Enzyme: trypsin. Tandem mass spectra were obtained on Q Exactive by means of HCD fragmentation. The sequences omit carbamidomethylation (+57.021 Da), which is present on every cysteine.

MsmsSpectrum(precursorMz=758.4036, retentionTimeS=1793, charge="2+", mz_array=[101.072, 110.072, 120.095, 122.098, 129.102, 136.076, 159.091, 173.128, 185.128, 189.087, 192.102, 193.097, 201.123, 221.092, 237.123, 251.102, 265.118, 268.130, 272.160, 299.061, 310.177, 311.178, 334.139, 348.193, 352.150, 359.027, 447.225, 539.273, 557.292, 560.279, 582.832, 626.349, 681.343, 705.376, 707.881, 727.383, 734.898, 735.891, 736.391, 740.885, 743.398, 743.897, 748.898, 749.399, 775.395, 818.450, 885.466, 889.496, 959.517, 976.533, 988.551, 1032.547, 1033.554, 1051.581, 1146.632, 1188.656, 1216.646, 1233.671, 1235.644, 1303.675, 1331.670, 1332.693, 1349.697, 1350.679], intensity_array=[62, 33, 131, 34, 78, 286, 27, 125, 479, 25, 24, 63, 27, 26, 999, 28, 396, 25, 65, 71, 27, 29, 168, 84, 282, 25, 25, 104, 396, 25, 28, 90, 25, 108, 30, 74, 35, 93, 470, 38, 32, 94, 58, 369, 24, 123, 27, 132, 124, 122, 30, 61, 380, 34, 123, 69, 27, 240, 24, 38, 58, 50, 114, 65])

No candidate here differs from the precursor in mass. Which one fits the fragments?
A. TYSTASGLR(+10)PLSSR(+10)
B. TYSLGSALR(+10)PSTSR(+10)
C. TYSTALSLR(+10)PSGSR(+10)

TYSLGSALR(+10)PSTSR(+10), choice B. A count of matched b and y ions gives 8 for A, 10 for B and 8 for C.

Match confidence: secure, 99%
Peaks accounted for: 185.128 -> y(1), 272.160 -> y(2), 557.292 -> y(5), 1051.581 -> y(10), 582.832 -> y(11)(2+), 626.349 -> y(12)(2+), 707.881 -> y(13)(2+), 265.118 -> b(2), 352.150 -> b(3), 959.517 -> b(9), 1233.671 -> y(12)-18, 334.139 -> b(3)-18, 447.225 -> b(4)-18, 775.395 -> b(8)-18, 237.123 -> a(2), 749.399 -> prec-18(2+), 173.128 -> int. SL-28, 189.087 -> int. ST, 201.123 -> int. SL, 251.102 -> int. YS, 136.076 -> imm Y